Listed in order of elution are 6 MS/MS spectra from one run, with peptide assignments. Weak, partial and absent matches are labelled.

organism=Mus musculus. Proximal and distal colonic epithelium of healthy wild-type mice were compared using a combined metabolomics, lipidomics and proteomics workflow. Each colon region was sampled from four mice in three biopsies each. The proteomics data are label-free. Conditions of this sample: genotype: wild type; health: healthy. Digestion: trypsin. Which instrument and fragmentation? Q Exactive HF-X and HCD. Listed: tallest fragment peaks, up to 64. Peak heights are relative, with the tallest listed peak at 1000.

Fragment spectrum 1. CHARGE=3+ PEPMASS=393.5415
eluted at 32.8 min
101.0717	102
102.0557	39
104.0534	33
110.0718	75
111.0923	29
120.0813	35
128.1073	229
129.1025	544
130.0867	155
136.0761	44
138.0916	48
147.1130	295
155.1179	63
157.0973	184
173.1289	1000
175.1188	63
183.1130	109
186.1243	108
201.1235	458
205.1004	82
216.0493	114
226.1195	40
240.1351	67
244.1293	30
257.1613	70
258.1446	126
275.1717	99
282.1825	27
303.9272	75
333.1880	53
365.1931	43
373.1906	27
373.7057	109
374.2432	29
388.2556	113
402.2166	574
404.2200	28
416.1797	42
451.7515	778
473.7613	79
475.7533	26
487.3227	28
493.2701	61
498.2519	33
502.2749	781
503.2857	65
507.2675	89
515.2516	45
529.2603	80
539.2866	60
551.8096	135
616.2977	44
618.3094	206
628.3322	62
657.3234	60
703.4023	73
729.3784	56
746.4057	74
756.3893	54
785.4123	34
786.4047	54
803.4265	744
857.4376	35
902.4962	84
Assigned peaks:
147.1130,y1 +K
275.1717,y2 +Q
138.0916,y2++
374.2432,y3 +V
487.3227,y4 +L
703.4023,y6 +SE
473.7613,y8++ +DK
539.2866,y9++ +M
129.1025,y1-H2O
130.0867,y1-NH3
257.1613,y2-H2O
258.1446,y2-NH3
205.1004,a2
101.0717,imm(Q)
102.0557,imm(E)
104.0534,imm(M)
Interpretation: TMDKSELVQK (90%)

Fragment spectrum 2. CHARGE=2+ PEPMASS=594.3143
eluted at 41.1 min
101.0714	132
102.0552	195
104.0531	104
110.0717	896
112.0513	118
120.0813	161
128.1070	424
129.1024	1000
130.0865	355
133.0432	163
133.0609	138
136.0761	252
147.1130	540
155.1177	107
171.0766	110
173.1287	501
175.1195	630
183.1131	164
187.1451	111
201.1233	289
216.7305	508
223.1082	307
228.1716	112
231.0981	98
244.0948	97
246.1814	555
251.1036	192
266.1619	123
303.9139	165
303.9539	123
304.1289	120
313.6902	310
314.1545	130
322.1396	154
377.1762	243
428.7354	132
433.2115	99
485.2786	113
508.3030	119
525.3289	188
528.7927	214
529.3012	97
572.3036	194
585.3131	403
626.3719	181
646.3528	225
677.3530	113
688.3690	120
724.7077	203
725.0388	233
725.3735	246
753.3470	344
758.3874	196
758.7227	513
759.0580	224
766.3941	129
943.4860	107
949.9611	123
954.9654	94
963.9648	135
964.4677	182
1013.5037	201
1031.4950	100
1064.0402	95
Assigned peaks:
175.1195,y1 +R
525.3289,y4 +PPR
626.3719,y5 +T
313.6902,y5++
428.7354,y7++ +TE
485.2786,y8++ +L
528.7927,y9++ +S
433.2115,b4
1013.5037,b9
508.3030,y4-NH3
314.1545,b3-H2O
585.3131,p-H2O++
102.0552,imm(E)
104.0531,imm(M)
Interpretation: MSLTETPPRR (99%)

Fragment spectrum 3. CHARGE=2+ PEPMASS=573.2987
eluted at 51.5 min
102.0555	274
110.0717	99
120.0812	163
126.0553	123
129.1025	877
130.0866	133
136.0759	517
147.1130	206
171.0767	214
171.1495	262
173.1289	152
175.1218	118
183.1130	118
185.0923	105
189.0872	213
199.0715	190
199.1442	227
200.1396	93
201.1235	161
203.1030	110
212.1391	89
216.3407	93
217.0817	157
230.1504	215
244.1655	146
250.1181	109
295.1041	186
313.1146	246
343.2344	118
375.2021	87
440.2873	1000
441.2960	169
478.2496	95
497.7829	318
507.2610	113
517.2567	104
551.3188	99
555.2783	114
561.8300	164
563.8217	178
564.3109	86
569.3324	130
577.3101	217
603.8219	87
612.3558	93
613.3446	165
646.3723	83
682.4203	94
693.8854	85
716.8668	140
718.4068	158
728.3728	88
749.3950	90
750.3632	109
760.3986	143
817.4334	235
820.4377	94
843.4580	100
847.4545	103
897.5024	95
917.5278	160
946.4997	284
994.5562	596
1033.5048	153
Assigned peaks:
147.1130,y1 +K
244.1655,y2 +P
343.2344,y3 +V
897.5024,y9
129.1025,y1-H2O
130.0866,y1-NH3
551.3188,y6-NH3
185.0923,b2-CH4SO
Interpretation: TM[Oxidation]LTDPGAVPK (90%)

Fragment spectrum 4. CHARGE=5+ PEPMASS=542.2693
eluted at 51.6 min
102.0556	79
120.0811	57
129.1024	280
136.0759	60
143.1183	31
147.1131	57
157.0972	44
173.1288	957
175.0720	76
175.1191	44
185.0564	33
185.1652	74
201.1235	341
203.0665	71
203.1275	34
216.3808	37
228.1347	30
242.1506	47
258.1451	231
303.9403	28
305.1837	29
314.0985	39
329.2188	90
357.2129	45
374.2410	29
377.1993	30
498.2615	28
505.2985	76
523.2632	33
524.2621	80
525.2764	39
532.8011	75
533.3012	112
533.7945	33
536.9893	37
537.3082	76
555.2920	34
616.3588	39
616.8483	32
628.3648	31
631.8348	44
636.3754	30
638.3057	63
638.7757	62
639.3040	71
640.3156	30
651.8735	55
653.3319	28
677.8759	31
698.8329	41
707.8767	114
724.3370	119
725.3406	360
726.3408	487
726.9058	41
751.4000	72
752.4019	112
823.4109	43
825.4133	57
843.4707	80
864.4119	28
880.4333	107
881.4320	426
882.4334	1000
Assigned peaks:
147.1131,y1 +K
305.1837,y3 +AS
505.2985,y5 +SL
616.3588,y13++
651.8735,y14++ +A
638.7757,b12++
129.1024,y1-H2O
201.1235,y4-NH3++
707.8767,y15-NH3++
102.0556,imm(E)
136.0759,imm(Y)
Interpretation: SKGHYEVTGSDDEAGKLQGSGVSLASK (90%)
Another precursor seems to contribute: DSEDVYNLK (2+), giving b2 203.0665, y3 374.2410, y4 537.3082, y5 636.3754, y6 751.4000

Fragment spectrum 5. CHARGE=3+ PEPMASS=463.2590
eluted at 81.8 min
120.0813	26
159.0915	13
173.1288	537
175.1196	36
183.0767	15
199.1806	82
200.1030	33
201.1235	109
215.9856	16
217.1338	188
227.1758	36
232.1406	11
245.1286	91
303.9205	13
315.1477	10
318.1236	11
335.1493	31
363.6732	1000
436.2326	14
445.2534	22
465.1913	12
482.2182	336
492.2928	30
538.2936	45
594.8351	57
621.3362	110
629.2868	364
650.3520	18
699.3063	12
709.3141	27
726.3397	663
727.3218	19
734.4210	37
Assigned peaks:
175.1196,y1 +R
445.2534,y8++
538.2936,y9++ +W
594.8351,y10++ +L
200.1030,b2 +AQ
650.3520,y11-NH3++
183.0767,b2-NH3
120.0813,imm(F)
159.0915,imm(W)
Interpretation: AQLWSGFLGRPR (90%)

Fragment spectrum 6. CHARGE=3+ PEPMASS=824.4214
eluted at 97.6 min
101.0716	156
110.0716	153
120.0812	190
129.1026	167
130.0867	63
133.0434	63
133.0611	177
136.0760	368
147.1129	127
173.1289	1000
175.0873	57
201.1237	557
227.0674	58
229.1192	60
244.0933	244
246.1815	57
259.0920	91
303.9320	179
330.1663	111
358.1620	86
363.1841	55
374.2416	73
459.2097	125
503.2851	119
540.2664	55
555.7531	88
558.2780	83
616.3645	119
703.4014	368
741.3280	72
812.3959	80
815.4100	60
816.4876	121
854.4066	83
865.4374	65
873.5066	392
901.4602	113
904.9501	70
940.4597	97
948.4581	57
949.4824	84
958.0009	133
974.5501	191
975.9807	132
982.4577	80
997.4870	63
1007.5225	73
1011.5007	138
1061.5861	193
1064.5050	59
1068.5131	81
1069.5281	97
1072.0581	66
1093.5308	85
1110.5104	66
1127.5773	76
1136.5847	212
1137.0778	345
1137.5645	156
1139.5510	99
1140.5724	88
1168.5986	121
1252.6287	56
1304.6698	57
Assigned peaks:
1011.5007,y8
1007.5225,y17++
1072.0581,y18++ +E
865.4374,y7-H2O
1140.5724,b20-NH3++
101.0716,imm(Q)
120.0812,imm(F)
136.0760,imm(Y)
Interpretation: SQLEELEALFAKTQYPDVYAR (55%)